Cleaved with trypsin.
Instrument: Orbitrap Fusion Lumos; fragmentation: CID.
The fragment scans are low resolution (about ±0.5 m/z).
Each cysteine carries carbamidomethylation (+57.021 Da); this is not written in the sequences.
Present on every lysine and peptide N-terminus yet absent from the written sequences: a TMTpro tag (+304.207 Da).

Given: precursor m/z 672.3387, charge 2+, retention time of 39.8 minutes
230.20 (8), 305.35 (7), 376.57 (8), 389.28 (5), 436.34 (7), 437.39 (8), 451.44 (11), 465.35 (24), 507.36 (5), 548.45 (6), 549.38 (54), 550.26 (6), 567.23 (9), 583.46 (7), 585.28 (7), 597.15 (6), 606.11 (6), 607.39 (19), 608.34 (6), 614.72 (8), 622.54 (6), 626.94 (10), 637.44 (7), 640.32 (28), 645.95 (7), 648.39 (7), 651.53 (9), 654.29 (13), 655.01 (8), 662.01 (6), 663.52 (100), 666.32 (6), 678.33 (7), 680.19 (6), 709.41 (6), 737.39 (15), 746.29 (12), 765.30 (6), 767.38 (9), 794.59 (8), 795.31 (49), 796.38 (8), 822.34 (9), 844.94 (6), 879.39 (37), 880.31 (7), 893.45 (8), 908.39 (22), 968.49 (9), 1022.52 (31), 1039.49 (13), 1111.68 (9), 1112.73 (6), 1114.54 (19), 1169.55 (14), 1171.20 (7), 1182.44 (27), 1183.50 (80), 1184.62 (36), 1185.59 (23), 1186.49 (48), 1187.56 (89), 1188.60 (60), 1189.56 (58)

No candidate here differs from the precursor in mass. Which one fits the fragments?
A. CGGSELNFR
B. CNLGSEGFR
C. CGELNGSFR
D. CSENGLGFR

A fits best.

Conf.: confident
Fragment ions:
436.34  y3
437.39  a1
465.35  b1
549.38  y4
550.26  y4 13C
648.39  b4-18
663.52  precursor-18^2+
666.32  b4
678.33  y5
765.30  y6
767.38  a5
795.31  b5
796.38  b5 13C
822.34  y7
879.39  y8
880.31  y8 13C
908.39  b6
1022.52  b7
1169.55  b8